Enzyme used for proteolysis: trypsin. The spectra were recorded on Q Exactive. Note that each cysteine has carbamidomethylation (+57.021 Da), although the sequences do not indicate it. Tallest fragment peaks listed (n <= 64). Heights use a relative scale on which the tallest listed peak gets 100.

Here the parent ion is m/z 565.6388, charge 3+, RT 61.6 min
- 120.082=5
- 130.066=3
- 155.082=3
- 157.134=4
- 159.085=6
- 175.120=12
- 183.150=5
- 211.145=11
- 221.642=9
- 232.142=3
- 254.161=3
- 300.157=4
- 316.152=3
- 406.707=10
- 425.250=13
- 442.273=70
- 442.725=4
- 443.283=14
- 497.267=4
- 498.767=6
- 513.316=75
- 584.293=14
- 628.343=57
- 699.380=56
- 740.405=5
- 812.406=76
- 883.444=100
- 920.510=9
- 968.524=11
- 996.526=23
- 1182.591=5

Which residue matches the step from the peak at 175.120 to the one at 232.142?
Gap of 57.022 observed, consistent with residue mass 57.021 for glycine (G).

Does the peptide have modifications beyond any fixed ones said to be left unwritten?
No reportable modification.

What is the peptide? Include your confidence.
{"RPGWSLDALADAPLGR": 0.99}

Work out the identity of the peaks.
y1 (175.120); y2 (232.142); y4(2+) (221.642); y5 (513.316); y6 (628.343); y7 (699.380); b2 (254.161); b4 (497.267); b5 (584.293); b7 (812.406); b7(2+) (406.707); b8 (883.444); b9 (996.526); b9(2+) (498.767); b11 (1182.591); y4-17 (425.250); PG internal (155.082); PL-28 internal (183.150); PL internal (211.145); LDA internal (300.157); SLD internal (316.152)

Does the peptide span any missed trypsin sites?
Zero missed sites.

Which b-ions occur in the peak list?
b2, b4, b5, b7, b8, b9 and b11.

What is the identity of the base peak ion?
At m/z 883.444: b8, corresponding to the first 8 residues (RPGWSLDA), charge 1+.